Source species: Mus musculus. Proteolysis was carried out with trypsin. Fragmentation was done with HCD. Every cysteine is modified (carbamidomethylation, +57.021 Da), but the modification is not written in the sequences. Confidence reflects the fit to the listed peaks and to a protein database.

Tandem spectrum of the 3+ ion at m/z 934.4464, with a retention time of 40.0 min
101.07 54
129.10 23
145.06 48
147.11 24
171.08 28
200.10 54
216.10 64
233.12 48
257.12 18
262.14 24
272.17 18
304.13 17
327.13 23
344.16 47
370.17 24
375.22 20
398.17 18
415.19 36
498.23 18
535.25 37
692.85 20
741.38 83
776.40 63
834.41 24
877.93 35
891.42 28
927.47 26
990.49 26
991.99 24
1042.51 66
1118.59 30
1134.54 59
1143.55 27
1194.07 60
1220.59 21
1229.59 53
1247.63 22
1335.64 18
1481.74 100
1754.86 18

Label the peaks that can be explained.
y1 +K: 147.11
y2 +D: 262.14
y3 +L: 375.22
y4 +C: 535.25
y7 +GAL: 776.40
y8 +D: 891.42
y9 +V: 990.49
y10 +K: 1118.59
y11 +E: 1247.63
y12 2+ +H: 692.85
y13 +P: 1481.74
y13 2+: 741.38
y14 2+ +W: 834.41
y15 +S: 1754.86
y15 2+: 877.93
y16 2+ +V: 927.47
y17 2+ +E: 991.99
y18 2+ +T: 1042.51
y19 2+ +W[Oxidation]: 1143.55
y20 2+ +T: 1194.07
y21 2+ +A: 1229.59
b2 +SG: 145.06
b3 +A: 216.10
b4 +Q: 344.16
b5 +A: 415.19
y1-H2O: 129.10
y19-H2O 2+: 1134.54
y21-H2O 2+: 1220.59
b4-NH3: 327.13
b5-NH3: 398.17
b6-H2O: 498.23
AQ internal: 200.10
GAQ internal: 257.12
TW[Oxidation] internal: 304.13
immonium Q: 101.07

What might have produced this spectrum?
SGAQATW[Oxidation]TEVSWPHEKVDGALCLDK (confidence 90%)

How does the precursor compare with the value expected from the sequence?
Calculated m/z: 934.4448; error: +1.7 ppm.

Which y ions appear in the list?
y1, y2, y3, y4, y7, y8, y9, y10, y11, y12, y13, y14, y15, y16, y17, y18, y19, y20 and y21.